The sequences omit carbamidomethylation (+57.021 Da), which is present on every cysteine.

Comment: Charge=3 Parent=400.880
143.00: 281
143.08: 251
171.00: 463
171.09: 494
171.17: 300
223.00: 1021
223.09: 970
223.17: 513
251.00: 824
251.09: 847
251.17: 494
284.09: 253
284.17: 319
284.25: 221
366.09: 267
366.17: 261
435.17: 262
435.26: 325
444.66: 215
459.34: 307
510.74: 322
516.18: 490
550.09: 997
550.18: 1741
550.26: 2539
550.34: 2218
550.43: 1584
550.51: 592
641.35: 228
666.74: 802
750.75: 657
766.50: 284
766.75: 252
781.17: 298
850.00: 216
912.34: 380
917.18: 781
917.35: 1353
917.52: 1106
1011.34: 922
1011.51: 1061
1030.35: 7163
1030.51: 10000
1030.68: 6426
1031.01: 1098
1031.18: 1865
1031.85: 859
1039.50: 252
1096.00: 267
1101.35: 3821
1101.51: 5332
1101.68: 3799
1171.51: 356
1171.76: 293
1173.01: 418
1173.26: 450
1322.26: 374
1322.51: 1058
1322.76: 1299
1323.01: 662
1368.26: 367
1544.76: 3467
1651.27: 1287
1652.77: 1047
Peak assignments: 641.35 y5+; 1030.51 y8+ +IFE; 1101.51 y9+ +A; 171.09 b2+ +VA; 917.35 y7+ or b8+
Ranked matches:
1. VAIFEEDIHK 0.85
Molecular formula: C55H85N13O17
Peptide ends: one end was not made by the enzyme

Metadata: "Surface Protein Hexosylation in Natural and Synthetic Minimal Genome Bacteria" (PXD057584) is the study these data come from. The study covers Mycoplasmoides genitalium G37 and Mycoplasma mycoides subsp. capri str. GM12. Stationary-phase cells grown in SP4 with maltose, PBS-washed, osmotically lysed, membranes pelleted at 36,000 x g; Rapigest, reduction/alkylation, trypsin/Lys-C digest, C18 cleanup; nanoLC C18 on Orbitrap Velos Pro, top-18 CID DDA. Sample details: strain: JCVI-Syn3A; material: membrane-enriched cell fraction; genotype: synthetic minimal genome; medium: SP4 medium with 3 mg/mL maltose; time: stationary phase; extract: trypsin/Lys-C digest, C18 cleanup. Protein cleavage by trypsin. Source instrument: LTQ Orbitrap Velos Pro. MS2 resolution: low (0.5 m/z tolerance).